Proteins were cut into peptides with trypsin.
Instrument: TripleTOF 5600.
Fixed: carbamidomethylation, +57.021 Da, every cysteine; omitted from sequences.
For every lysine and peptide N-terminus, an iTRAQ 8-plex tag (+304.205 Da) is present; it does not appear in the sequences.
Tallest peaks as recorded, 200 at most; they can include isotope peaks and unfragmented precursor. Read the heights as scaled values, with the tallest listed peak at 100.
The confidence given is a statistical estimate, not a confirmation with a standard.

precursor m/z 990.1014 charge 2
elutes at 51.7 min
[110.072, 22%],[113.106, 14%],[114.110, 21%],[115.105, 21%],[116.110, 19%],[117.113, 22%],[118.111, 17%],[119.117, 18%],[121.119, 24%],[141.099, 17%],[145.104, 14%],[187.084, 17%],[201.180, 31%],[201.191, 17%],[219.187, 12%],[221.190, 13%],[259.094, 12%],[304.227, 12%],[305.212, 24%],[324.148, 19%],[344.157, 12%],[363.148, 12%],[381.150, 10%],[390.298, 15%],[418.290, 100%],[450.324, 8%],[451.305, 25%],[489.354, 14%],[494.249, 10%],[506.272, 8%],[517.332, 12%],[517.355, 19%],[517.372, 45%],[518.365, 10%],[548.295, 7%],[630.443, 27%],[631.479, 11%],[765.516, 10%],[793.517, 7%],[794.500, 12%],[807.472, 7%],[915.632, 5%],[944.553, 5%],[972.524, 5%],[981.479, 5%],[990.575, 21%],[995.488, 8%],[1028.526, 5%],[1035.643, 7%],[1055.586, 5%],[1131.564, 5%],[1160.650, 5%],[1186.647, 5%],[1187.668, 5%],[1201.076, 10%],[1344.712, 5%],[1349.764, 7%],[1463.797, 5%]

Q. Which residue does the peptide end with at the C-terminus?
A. Lysine, K.

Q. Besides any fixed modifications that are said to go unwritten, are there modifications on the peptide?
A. No reportable modification.

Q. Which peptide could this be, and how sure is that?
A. LVIYLEHNLEK (confidence 99%)

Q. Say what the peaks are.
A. 418.290 b1 | 517.372 b2 | 630.443 b3 | 121.119 tag reporter | 305.212 cleaved tag | 110.072 imm H | 117.113 tag reporter | 115.105 tag reporter | 114.110 tag reporter | 116.110 tag reporter | 119.117 tag reporter | 118.111 tag reporter | 390.298 a1 | 113.106 tag reporter | 765.516 a4 | 381.150 int. EHN | 1035.643 b6 | 1349.764 y8 | 793.517 b4 | 807.472 y4 | 944.553 y5 | 1055.586 y6-H2O

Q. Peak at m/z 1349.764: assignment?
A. It is y8 at m/z 1349.764: the last 8 residues (YLEHNLEK), charge 1+.

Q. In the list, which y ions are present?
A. y4, y5 and y8.

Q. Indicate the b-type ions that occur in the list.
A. b1, b2, b3, b4 and b6.